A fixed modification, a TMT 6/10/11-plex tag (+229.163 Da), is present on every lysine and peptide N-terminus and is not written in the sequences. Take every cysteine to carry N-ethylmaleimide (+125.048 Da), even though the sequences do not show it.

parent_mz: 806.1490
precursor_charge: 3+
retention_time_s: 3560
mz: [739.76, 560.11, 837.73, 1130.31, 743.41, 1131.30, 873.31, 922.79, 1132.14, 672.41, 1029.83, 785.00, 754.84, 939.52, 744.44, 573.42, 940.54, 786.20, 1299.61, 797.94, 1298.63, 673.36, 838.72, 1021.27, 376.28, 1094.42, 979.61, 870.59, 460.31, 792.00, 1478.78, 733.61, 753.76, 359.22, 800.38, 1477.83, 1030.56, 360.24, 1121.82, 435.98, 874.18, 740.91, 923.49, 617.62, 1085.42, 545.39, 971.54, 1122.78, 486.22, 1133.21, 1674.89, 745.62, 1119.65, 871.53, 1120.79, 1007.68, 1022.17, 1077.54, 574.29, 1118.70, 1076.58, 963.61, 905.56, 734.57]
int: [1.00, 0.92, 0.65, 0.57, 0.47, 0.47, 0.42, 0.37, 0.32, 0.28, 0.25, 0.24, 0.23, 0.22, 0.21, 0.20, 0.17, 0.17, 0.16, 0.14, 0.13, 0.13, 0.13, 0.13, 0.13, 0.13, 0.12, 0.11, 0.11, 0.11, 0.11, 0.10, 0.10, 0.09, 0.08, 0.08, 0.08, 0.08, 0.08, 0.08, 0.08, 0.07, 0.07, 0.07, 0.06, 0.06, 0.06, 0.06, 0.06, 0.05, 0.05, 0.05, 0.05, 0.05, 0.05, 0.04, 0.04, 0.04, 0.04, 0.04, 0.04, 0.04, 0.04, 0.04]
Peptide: ETIVAPVPFDFTHKK (99%)
Calculated monoisotopic mass: 2415.4135 Da
Precursor error: +4.8 ppm
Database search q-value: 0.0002
Measured neutral mass: 2415.425 Da
Order taken from the database: P6-V7, P8-F9
Fragment annotation:
m/z 359.22: b1
m/z 376.28: y1
m/z 435.98: y3²⁺
m/z 460.31: b2
m/z 486.22: y4²⁺
m/z 545.39: a3
m/z 560.11: y5²⁺
m/z 573.42: b3
m/z 574.29: b3 M+1
m/z 617.62: y6²⁺
m/z 672.41: b4
m/z 673.36: b4 M+1
m/z 733.61: y2
m/z 734.57: y2 M+1
m/z 739.76: y8²⁺
m/z 743.41: b5
m/z 744.44: b5 M+1
m/z 800.38: precursor-H2O³⁺
m/z 837.73: y10²⁺
m/z 870.59: y3
m/z 871.53: y3 M+1
m/z 873.31: y11²⁺
m/z 922.79: y12²⁺
m/z 939.52: b7
m/z 940.54: b7 M+1
m/z 971.54: y4
m/z 1021.27: b14²⁺
m/z 1029.83: y14²⁺
m/z 1118.70: y5
m/z 1298.63: b10
m/z 1477.83: y8

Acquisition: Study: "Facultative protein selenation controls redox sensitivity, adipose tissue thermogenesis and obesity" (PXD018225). Material from Mus musculus was analysed. Protease used: trypsin. Tandem mass spectra were obtained on LTQ Orbitrap Velos by means of CID fragmentation. Fragments were measured at unit resolution, so match them within 0.5 m/z.